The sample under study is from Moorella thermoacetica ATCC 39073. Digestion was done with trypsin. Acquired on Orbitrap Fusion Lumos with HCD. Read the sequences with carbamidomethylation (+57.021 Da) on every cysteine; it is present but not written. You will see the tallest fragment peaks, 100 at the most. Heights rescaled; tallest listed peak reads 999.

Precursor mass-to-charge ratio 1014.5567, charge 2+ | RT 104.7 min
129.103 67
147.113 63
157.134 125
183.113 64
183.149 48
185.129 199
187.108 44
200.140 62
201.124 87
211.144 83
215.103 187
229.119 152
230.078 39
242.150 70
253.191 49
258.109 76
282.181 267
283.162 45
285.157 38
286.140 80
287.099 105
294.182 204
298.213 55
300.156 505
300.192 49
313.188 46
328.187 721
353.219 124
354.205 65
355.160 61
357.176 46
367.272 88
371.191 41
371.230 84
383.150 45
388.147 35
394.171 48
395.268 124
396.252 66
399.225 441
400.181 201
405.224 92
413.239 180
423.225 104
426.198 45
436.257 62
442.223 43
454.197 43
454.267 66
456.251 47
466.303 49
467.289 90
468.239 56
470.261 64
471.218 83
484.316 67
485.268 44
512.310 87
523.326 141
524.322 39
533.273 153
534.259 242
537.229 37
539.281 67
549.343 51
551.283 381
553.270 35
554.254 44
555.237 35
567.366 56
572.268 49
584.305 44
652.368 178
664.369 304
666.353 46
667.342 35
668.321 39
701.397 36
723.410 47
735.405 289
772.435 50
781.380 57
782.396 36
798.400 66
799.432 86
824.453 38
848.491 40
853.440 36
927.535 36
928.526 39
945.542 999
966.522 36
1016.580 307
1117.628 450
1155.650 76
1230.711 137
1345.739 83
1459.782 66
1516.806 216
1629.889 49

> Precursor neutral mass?
Computed: 2027.099 Da. Method: (m/z − 1.00728) × 2.

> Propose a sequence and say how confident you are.
VDLALGNDITAPLAIQEFK
ID confidence: almost certain
Not ruled out: -

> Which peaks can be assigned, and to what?
y1 147.113, y2 294.182, y3 423.225, y4 551.283, y5 664.369, y6 735.405, y7 848.491, y8 945.542, y9 1016.580, y10 1117.628, y11 1230.711, y12 1345.739, y13 1459.782, y14 1516.806, y15 1629.889, b2 215.103, b3 328.187, b4 399.225, b5 512.310, b8 798.400, y1-H2O 129.103, y4-H2O 533.273, y4-NH3 534.259, y8-H2O 927.535, b7-NH3 666.353, b8-NH3 781.380, a2 187.108, a3 300.192, a4 371.230, a5 484.316, int. LA-CO 157.134, int. PL-CO 183.149, int. LA 185.129, int. DL-CO 201.124, int. PL 211.144, int. DL 229.119, int. ND 230.078, int. IQ 242.150, int. QE 258.109, int. APL 282.181, int. LGN 285.157, int. GND 287.099, int. LAL 298.213, int. DLA 300.156, int. AIQ 313.188, int. APLA 353.219, int. IQE 371.191, int. PLAI 395.268, int. LGND 400.181, int. DLAL 413.239, int. PLAIQ 523.326, int. PLAIQE 652.368

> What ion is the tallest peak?
The ion y8 accounts for m/z 945.542: the last 8 residues (PLAIQEFK), charge 1+.